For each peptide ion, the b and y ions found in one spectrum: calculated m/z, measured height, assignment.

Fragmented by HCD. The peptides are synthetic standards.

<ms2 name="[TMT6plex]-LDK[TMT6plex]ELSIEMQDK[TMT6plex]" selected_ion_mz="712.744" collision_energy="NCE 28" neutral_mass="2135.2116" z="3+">
<productMz>343.25 376.28 408.27 458.28 472.79 491.30 529.34 572.85 619.36 629.39 693.92 750.40 759.44 823.47 839.98 879.44 880.98 897.49 944.58 992.53 1057.67 1079.56 1144.70 1192.64 1257.78 1321.69 1386.82</productMz>
<RelativeIntensity>167 1000 83 458 500 333 458 917 375 375 1000 542 292 167 333 458 417 125 83 333 83 292 83 125 42 42 83</RelativeIntensity>
<ion>"b1+" "y1+" "b3++" "b2+" "b4++" "y2+" "b5++" "b6++" "y3+" "b7++" "b8++" "y4+" "b9++" "b10++" "y10++" "y5+" "b11++" "y11++" "b4+" "y6+" "b5+" "y7+" "b6+" "y8+" "b7+" "y9+" "b8+"</ion>
</ms2>

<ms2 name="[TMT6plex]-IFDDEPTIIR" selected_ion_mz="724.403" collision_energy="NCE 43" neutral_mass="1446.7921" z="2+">
<productMz>175.12 288.20 343.25 401.29 490.32 599.39 605.35 720.38 728.43 843.46 849.42 946.47 958.48 1047.52 1105.55</productMz>
<RelativeIntensity>1000 180 600 90 170 920 380 850 600 350 740 40 90 150 160</RelativeIntensity>
<ion>"y1+" "y2+" "b1+" "y3+" "b2+" "y5+" "b3+" "b4+" "y6+" "y7+" "b5+" "b6+" "y8+" "b7+" "y9+"</ion>
</ms2>

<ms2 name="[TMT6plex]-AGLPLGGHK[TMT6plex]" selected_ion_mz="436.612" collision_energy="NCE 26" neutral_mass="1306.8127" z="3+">
<productMz>257.17 285.68 314.19 358.23 370.73 376.28 419.26 466.78 471.31 504.31 513.33 570.36 627.38 681.45 738.47 740.46 795.49 837.51</productMz>
<RelativeIntensity>590 290 450 60 30 590 210 110 1000 10 260 110 530 200 150 110 290 20</RelativeIntensity>
<ion>"y2++" "y3++" "y4++" "b2+" "y5++" "y1+" "y6++" "b8++" "b3+" "y8++" "y2+" "y3+" "y4+" "b5+" "b6+" "y5+" "b7+" "y6+"</ion>
</ms2>

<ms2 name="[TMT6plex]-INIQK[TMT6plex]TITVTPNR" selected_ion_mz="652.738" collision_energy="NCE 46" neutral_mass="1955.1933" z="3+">
<productMz>175.12 289.16 343.25 386.21 457.30 487.26 528.35 570.38 578.88 586.33 629.89 635.42 685.94 687.38 693.92 698.44 735.48 800.46 807.48 901.51</productMz>
<RelativeIntensity>990 40 560 460 1000 170 320 360 440 130 30 210 250 240 50 280 30 120 60 240</RelativeIntensity>
<ion>"y1+" "y2+" "b1+" "y3+" "b2+" "y4+" "b5++" "b3+" "b6++" "y5+" "y9++" "b7++" "b8++" "y6+" "y10++" "b4+" "b9++" "y7+" "y12++" "y8+"</ion>
</ms2>

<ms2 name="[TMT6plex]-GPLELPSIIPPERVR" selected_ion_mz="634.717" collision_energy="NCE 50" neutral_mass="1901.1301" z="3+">
<productMz>175.12 215.65 274.19 280.17 287.19 328.70 377.22 384.24 430.29 497.33 626.37 656.38 739.46 753.44 836.51 866.52 923.54</productMz>
<RelativeIntensity>110 10 60 70 210 50 50 60 40 300 1000 60 290 110 30 20 50</RelativeIntensity>
<ion>"y1+" "y3++" "y2+" "y4++" "b1+" "y5++" "y6++" "b2+" "y3+" "b3+" "b4+" "y5+" "b5+" "y6+" "b6+" "y7+" "b7+"</ion>
</ms2>

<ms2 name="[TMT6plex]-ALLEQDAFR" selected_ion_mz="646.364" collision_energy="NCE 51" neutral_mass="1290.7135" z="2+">
<productMz>175.12 301.21 322.19 393.22 414.29 508.25 527.38 636.31 656.42 765.35 784.48 878.44 899.50</productMz>
<RelativeIntensity>810 1000 90 380 890 30 420 40 210 10 20 10 40</RelativeIntensity>
<ion>"y1+" "b1+" "y2+" "y3+" "b2+" "y4+" "b3+" "y5+" "b4+" "y6+" "b5+" "y7+" "b6+"</ion>
</ms2>

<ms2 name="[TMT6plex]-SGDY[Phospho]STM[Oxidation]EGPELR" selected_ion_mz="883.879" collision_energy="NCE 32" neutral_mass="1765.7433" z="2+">
<productMz>175.12 288.20 317.20 374.22 489.25 514.30 571.32 700.36 732.28 819.31 847.40 920.36 1067.40 1196.44 1253.46 1278.51 1479.55 1592.64</productMz>
<RelativeIntensity>580 890 400 120 920 180 1000 130 100 100 50 140 30 180 90 120 80 60</RelativeIntensity>
<ion>"y1+" "y2+" "b1+" "b2+" "b3+" "y4+" "y5+" "y6+" "b4+" "b5+" "y7+" "b6+" "b7+" "b8+" "b9+" "y10+" "b11+" "b12+"</ion>
</ms2>

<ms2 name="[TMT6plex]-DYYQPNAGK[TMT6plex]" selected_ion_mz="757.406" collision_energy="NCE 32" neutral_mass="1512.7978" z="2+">
<productMz>345.20 358.22 376.28 433.30 504.33 508.26 618.38 671.32 715.43 799.38 843.49 896.44 1006.55 1010.48 1081.52 1138.54 1169.62</productMz>
<RelativeIntensity>290 20 90 150 110 240 60 330 1000 660 110 10 130 50 70 30 120</RelativeIntensity>
<ion>"b1+" "y5++" "y1+" "y2+" "y3+" "b2+" "y4+" "b3+" "y5+" "b4+" "y6+" "b5+" "y7+" "b6+" "b7+" "b8+" "y8+"</ion>
</ms2>

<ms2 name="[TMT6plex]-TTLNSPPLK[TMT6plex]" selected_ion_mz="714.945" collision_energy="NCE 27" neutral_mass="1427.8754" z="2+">
<productMz>331.22 342.24 376.28 432.27 489.36 545.35 586.41 659.39 683.47 746.42 770.50 884.54 997.62 1053.61 1098.67</productMz>
<RelativeIntensity>330 30 390 250 30 320 150 360 1000 780 300 190 80 100 120</RelativeIntensity>
<ion>"b1+" "y4++" "y1+" "b2+" "y2+" "b3+" "y3+" "b4+" "y4+" "b5+" "y5+" "y6+" "y7+" "b8+" "y8+"</ion>
</ms2>

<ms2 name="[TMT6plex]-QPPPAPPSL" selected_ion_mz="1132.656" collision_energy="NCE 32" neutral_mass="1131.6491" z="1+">
<productMz>316.19 358.23 413.24 455.28 484.28 552.33 581.33 678.38 720.42 775.43</productMz>
<RelativeIntensity>50 410 720 140 20 20 70 510 180 1000</RelativeIntensity>
<ion>"y3+" "b1+" "y4+" "b2+" "y5+" "b3+" "y6+" "y7+" "b5+" "y8+"</ion>
</ms2>